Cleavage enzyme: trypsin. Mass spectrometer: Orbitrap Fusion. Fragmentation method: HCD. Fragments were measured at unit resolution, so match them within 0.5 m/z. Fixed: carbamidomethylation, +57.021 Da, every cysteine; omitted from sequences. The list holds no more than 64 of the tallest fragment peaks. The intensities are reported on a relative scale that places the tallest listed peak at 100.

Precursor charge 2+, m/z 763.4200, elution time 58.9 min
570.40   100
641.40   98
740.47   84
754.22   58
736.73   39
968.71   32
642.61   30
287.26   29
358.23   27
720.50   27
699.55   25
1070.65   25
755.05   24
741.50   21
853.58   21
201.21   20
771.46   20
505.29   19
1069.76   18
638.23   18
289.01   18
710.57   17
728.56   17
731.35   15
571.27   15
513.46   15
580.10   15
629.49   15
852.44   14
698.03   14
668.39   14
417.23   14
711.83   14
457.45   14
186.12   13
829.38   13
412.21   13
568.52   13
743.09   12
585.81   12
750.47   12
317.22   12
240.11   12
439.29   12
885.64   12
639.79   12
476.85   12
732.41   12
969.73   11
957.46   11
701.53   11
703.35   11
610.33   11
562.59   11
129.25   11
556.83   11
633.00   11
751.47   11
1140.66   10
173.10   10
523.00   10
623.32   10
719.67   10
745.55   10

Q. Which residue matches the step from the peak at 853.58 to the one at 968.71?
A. A residue mass of 115.03, that of aspartate (D), matches the observed gap of 115.13.

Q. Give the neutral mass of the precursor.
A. The value is 1524.825 Da, the product of (m/z − 1.00728) and 2.

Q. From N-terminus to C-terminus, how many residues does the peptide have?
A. 16 residues in total.

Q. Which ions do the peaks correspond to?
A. 173.10 (a(2)+); 201.21 (b(2)+); 240.11 (b(3)-H2O+); 358.23 (a(4)+); 439.29 (b(5)-H2O+); 570.40 (y(6)+); 571.27 (y(6)+ 13C); 623.32 (y(7)-H2O+); 641.40 (y(7)+); 740.47 (y(8)+); 741.50 (y(8)+ 13C); 754.22 (p-H2O++); 853.58 (y(9)+); 885.64 (b(9)+); 968.71 (y(10)+); 969.73 (y(10)+ 13C); 1069.76 (y(11)+); 1140.66 (y(12)+)

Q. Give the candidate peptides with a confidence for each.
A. VTGQATDLVAPLAGGR (99%)